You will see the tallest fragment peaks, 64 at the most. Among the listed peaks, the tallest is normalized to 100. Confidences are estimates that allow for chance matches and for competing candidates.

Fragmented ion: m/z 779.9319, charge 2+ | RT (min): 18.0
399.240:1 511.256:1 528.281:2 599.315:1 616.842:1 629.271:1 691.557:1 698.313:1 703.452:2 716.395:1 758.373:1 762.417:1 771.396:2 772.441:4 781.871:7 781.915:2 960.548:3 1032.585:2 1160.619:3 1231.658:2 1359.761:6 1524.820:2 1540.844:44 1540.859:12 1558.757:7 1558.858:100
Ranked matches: {"QAKAEAEQTKVTVR": "90%"}
PTMs: none
Chemical formula: C65H115N21O23
Monoisotopic mass: 1557.8475 Da
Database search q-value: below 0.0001
Protein match: Ribosome-recycling factor (frr, A0A3M7TGY0)
Protein positions: 118-131
Species: Chryseobacterium nematophagum
Marked peaks: parent (1558.86), y12 (1359.76), y8 (960.55), y10 (1160.62), y11 (1231.66), b5 (528.28), y6 (703.45), b4 (399.24), b6 (599.32), b5-NH3 (511.26)

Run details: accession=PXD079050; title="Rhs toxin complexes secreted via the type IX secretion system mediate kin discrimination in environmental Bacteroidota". Sampled organism(s): Chryseobacterium nematophagum. Recorded for this sample: material: culture supernatant (secreted proteins); time: overnight culture; extract: TCA precipitation. The enzyme used for digestion was trypsin. The measurements were made on timsTOF HT.